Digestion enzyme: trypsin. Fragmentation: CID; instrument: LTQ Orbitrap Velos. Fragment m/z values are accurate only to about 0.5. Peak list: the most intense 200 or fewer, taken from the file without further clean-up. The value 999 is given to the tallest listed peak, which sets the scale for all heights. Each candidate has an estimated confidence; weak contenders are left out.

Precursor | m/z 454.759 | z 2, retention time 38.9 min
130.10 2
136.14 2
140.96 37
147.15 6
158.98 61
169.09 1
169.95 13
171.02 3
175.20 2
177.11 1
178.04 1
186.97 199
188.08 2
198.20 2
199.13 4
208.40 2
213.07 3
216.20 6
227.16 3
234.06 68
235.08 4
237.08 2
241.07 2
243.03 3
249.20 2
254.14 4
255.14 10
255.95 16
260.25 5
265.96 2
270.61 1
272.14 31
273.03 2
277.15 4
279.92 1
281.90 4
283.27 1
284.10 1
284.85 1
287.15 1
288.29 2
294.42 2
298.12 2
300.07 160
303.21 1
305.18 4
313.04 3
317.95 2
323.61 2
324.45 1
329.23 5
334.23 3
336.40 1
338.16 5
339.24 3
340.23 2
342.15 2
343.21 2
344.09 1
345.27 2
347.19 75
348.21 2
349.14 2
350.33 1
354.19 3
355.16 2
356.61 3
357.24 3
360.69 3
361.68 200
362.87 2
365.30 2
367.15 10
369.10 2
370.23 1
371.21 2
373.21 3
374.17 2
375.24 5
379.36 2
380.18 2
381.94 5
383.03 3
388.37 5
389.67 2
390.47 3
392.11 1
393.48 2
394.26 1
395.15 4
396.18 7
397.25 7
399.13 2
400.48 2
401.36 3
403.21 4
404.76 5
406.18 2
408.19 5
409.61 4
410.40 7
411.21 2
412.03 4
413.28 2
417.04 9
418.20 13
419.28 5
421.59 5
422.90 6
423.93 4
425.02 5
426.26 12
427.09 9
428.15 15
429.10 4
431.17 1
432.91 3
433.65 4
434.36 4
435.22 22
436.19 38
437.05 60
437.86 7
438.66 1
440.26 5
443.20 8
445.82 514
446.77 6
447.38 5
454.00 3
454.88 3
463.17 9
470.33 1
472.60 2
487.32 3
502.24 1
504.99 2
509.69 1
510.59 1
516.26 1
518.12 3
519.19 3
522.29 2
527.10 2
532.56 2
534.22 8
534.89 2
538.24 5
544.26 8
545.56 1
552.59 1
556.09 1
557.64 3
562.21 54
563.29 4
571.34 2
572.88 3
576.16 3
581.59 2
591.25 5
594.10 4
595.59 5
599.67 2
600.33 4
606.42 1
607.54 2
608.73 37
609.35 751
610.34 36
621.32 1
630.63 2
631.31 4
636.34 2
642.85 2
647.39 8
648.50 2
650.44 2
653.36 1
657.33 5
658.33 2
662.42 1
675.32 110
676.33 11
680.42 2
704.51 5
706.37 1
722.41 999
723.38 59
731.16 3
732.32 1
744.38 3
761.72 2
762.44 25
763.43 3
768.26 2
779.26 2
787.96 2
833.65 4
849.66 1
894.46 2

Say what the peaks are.
| m/z | ion |
|---|---|
| 234.06 | y2 |
| 347.19 | y3 |
| 609.35 | y5 |
| 722.41 | y6 |
| 361.68 | y6++ |
| 186.97 | b2 |
| 300.07 | b3 |
| 562.21 | b5 |
| 675.32 | b6 |
| 762.44 | b7 |
| 158.98 | a2 |
| 272.14 | a3 |
| 435.22 | a4 |
| 445.82 | p-H2O++ |
| 563.29 | b5 iso1 |
| 610.34 | y5 iso1 |
| 676.33 | b6 iso1 |
| 723.38 | y6 iso1 |
| 763.43 | b7 iso1 |

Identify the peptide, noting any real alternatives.
GEIYVLSK
Certainty: very strong, 99%
Lower-ranked matches: n/a

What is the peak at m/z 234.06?
The ion at m/z 234.06 is y2, corresponding to the last 2 residues (SK), charge 1+.

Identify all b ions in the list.
b2, b3, b5, b6 and b7.